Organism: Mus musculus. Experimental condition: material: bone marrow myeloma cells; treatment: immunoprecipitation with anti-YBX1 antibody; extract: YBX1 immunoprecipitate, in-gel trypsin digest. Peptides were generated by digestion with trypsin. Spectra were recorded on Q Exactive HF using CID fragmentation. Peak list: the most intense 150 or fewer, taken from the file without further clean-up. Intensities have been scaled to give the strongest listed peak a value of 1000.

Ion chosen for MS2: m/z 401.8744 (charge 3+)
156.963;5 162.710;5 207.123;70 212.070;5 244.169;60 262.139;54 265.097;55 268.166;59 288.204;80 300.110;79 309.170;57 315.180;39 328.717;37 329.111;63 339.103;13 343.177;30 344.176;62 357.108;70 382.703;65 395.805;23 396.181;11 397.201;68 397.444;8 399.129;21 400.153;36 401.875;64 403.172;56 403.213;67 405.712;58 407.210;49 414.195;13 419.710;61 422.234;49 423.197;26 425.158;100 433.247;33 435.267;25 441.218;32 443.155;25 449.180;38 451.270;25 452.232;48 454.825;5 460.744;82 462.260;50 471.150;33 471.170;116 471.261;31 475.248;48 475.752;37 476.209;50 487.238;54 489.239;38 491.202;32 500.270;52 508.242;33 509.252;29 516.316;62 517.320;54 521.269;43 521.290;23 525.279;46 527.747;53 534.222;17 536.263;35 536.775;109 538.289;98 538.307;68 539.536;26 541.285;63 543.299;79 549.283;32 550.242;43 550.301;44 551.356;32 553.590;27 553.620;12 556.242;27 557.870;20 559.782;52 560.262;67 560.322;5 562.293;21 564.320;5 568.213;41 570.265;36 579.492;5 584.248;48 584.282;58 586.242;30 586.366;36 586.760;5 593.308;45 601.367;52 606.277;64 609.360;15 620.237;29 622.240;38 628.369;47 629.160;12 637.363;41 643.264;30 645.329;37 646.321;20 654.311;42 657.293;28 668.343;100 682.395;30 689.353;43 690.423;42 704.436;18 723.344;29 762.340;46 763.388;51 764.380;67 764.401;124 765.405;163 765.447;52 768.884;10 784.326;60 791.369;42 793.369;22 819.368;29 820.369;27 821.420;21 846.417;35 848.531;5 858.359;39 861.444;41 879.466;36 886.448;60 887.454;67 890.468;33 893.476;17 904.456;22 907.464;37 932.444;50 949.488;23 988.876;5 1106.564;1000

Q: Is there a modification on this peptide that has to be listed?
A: No.

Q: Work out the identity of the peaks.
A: 288.20 (y2 +LR), 451.27 (y3 +Y), 538.31 (y4 +S), 764.40 (y6 +PE), 382.70 (y6^2+), 525.28 (y8^2+ +ER), 1106.56 (y9 +G), 521.27 (y4-NH3), 452.23 (y7-NH3^2+), 423.20 (b4-NH3), 401.88 (precursor^3+), 343.18 (int GER)

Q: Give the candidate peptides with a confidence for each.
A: PGERPESYLR (prob. 0.95)